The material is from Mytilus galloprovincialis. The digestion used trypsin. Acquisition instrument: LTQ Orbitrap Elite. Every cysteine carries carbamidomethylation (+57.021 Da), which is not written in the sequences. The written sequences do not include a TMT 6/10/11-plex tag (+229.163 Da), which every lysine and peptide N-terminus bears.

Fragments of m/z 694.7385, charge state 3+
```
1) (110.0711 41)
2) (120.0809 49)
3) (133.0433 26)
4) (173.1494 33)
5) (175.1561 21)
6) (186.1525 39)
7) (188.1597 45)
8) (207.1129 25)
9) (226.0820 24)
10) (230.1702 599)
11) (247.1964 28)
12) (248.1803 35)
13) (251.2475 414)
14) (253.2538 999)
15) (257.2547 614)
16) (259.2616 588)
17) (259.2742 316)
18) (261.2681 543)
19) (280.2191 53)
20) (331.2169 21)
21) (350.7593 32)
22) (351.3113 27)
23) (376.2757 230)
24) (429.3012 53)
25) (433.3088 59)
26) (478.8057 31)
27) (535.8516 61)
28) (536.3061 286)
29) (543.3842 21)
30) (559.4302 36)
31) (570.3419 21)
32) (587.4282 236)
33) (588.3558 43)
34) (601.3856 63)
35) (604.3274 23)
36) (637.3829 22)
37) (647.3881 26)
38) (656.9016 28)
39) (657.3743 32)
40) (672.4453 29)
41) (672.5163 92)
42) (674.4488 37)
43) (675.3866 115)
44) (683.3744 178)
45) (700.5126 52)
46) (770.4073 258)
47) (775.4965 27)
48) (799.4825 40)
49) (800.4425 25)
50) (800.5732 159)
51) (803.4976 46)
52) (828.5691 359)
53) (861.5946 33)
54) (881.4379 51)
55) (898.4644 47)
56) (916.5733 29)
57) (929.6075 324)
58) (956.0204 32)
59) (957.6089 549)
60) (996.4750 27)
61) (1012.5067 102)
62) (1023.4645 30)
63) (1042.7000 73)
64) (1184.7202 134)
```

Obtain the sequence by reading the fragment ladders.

Given a precursor m/z of 694.7385 and a charge of 3+, the neutral mass equals 2081.194 Da.

From the C-terminus, the y series, with water plus one proton (19.018) as its origin:
y1 376.2757: +357.2579 = K(+229.16)
y2 536.3061: +160.0304 = C(+57.02)
y3 683.3744: +147.0683 = F
y4 770.4073: +87.0329 = S
y5 898.4644: +128.0571 = Q
y6 1012.5067: +114.0423 = N
Last y ion to whole peptide (MH+): 1069.69 = a gap, not read here

b series from the N-terminal end, starting value H+ (1.007):
b1 587.4282: +586.4209 = K(+229.16) with the terminal +229.16
b2 700.5126: +113.0844 = L/I
b3 828.5691: +128.0565 = Q
b4 957.6089: +129.0398 = E

Between the cleavages of b 957.6089 and y 1012.5067, by the precursor mass: 113.09 = L/I

matched_peptide = KIQEINQSFCK; calculated_mass = 2081.191 Da. These steps cannot tell L from I.

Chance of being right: 0.99
Annotation: 230.1702: intact tag, 957.6089: b4, 828.5691: b3, 536.3061: y2, 770.4073: y4, 587.4282: b1, 376.2757: y1, 683.3744: y3, 800.5732: a3, 1012.5067: y6, 672.5163: a2, 535.8516: b5++, 700.5126: b2, 881.4379: y5-NH3, 120.0809: immonium F, 898.4644: y5, 559.4302: a1, 350.7593: b2++, 656.9016: b7++, 133.0433: immonium C(cam)